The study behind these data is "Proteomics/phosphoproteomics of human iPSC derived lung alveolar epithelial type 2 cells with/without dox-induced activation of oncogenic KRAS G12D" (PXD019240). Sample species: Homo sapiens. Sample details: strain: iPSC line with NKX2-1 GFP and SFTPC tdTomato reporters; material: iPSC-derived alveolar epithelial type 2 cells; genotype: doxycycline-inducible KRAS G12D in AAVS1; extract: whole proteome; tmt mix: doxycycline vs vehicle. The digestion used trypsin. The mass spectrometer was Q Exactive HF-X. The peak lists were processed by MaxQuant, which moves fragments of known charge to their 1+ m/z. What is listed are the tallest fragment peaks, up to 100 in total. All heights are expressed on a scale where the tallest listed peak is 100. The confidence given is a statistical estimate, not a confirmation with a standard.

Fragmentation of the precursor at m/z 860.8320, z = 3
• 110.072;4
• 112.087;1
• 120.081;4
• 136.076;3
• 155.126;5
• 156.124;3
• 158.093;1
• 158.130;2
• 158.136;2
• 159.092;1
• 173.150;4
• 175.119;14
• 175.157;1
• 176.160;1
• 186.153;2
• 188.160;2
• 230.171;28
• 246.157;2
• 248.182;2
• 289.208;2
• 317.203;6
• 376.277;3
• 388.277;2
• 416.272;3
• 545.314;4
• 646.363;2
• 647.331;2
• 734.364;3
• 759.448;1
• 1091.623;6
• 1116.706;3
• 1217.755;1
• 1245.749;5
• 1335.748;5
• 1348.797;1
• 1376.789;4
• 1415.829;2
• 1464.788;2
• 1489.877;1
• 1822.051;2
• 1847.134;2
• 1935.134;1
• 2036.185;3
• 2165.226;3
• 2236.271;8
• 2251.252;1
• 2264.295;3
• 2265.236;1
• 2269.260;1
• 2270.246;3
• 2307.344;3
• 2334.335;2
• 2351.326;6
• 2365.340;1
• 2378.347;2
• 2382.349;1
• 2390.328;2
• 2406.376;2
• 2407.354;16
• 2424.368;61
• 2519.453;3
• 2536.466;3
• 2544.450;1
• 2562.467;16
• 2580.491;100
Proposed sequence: (tmt)-SVETLK(tmt)EMIK(tmt)SGMNVAR (99%)
Molecular formula: C103[13C]12H201N26[15N]3O32S2
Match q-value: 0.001
Species: Homo sapiens
Peak labels: Imm-R-NH3 at 112.087; y1-NH3 at 158.093; y1 at 175.119; tag ion at 230.171; y2 at 246.157; a1 at 289.208; b1 at 317.203; a2 at 388.277; b2 at 416.272; b3 at 545.314; b4 at 646.363; y6 at 647.331; y7 at 734.364; b5 at 759.448; y8 at 1091.623; b6 at 1116.706; a7 at 1217.755; b7 at 1245.749; y10 at 1335.748; a8 at 1348.797; b8 at 1376.789; y11 at 1464.788; b9 at 1489.877; y12 at 1822.051; b10 at 1847.134; y13 at 1935.134; y14 at 2036.185; y15 at 2165.226; b14 at 2236.271; y16 at 2264.295; b16 at 2406.376; precursor at 2580.491